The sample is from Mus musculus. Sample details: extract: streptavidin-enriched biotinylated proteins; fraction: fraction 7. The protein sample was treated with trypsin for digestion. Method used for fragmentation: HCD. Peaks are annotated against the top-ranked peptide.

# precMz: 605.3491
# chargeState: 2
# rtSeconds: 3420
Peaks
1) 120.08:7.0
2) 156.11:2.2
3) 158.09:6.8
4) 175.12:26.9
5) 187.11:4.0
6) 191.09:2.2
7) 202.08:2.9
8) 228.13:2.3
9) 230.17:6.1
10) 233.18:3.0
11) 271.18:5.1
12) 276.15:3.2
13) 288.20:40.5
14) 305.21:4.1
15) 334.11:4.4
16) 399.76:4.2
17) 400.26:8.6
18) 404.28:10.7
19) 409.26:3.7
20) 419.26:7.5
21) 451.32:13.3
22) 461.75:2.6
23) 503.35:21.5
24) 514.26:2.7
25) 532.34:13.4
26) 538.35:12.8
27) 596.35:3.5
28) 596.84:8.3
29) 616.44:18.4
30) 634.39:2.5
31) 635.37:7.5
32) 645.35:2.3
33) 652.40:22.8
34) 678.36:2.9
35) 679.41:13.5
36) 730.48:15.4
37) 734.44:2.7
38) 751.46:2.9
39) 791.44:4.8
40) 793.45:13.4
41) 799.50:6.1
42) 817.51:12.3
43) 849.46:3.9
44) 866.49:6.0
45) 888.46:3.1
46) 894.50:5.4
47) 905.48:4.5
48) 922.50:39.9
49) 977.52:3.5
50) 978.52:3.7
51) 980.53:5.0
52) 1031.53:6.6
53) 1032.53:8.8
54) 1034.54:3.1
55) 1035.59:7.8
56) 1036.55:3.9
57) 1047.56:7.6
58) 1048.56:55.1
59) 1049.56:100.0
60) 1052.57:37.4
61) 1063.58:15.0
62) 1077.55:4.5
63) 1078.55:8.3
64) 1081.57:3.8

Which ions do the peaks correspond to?
y1: 175.12
y2: 288.20
y5: 678.36
y6: 791.44
b1: 419.26
b2: 532.34
b3: 679.41
b4: 793.45
b5: 922.50
b6: 1035.59
y1-NH3: 158.09
y2-NH3: 271.18
y4-NH3: 514.26
b5-NH3: 905.48
a5: 894.50
prec-H2O(2+): 596.35
prec-NH3(2+): 596.84
imm(F): 120.08
cleaved tag: 305.21

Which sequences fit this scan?
[+304.2071]-NLFNELR
Certainty: 99%
Close rivals: n/a

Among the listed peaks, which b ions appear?
b1, b2, b3, b4, b5 and b6.

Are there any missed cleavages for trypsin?
Missed sites: 0.